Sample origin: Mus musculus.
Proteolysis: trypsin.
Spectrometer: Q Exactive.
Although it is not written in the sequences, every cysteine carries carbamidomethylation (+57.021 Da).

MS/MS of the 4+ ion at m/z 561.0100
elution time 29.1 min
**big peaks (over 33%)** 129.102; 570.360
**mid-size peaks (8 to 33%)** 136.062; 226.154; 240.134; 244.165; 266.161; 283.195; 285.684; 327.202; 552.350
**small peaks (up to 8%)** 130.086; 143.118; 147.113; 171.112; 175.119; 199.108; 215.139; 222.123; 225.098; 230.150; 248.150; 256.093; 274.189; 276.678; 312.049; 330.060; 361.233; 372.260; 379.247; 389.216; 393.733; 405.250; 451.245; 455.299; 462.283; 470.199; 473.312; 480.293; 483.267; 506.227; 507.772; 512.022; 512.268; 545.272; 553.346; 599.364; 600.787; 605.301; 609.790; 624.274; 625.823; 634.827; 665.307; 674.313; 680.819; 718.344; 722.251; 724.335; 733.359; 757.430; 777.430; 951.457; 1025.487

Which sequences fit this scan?
HKLTLS[+79.9663]DGES[+79.9663]GEEKPTKPK, 0.90 / HKLT[+79.9663]LSDGES[+79.9663]GEEKPTKPK, 0.10
Same sequence; the site is what is uncertain.

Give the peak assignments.
y1 +K at 147.113, y2 +P at 244.165, y3 +K at 372.260, y4 +T at 473.312, y5 +P at 570.360, y5²⁺ at 285.684, b2 +HK at 266.161, b3 +L at 379.247, b4 +T at 480.293, y1-H2O at 129.102, y1-NH3 at 130.086, y2-H2O at 226.154, y4-H2O at 455.299, y5-H2O at 552.350, y5-H2O²⁺ at 276.678, y7-H2O²⁺ at 405.250, y12-H3PO4²⁺ at 634.827, b2-H2O at 248.150, b3-H2O at 361.233, b4-H2O at 462.283, b7-H3PO4 at 777.430, b7-H3PO4²⁺ at 389.216, internal KPT at 327.202

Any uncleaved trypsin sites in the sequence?
1: after K2.